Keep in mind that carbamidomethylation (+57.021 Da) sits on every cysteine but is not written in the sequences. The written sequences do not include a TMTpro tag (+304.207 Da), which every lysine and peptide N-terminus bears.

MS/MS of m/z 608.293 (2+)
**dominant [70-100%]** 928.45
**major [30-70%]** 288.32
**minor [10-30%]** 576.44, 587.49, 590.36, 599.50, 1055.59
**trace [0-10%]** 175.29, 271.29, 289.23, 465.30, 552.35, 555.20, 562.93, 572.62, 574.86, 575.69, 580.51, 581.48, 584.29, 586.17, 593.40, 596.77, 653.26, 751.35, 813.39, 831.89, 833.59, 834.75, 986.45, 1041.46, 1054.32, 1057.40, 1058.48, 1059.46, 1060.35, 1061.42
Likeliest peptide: CSTCDLR
Certainty: 0.98
Competing matches: none close
Mods: only the fixed ones
Chemical formula: C41[13C]7H83N13[15N]2O17S2
Monoisotopic mass: 1214.5708 Da
Explained intensity: 55%
Bonds covered: 5 of 6
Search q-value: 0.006
Organism: Homo sapiens
Annotated peaks: 271.29 is y2-NH3, 288.32 is y2, 465.30 is b1, 552.35 is b2, 599.50 is precursor-H2O^2, 813.39 is b4, 928.45 is b5, 1041.46 is b6

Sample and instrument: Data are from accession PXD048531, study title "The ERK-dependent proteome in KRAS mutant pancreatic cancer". Sampled organism(s): Homo sapiens. Recorded for this sample: material: cultured cells; health: pancreatic ductal adenocarcinoma (KRAS mutant); extract: total peptides (global proteome); multiplexed conditions: SCH772984 1 uM vs vehicle (DMSO), 1 h and 24 h; fraction: 8. Peptides were produced with trypsin as the protease. Acquired on Orbitrap Fusion Lumos with CID. The fragment scans are low resolution (about ±0.5 m/z).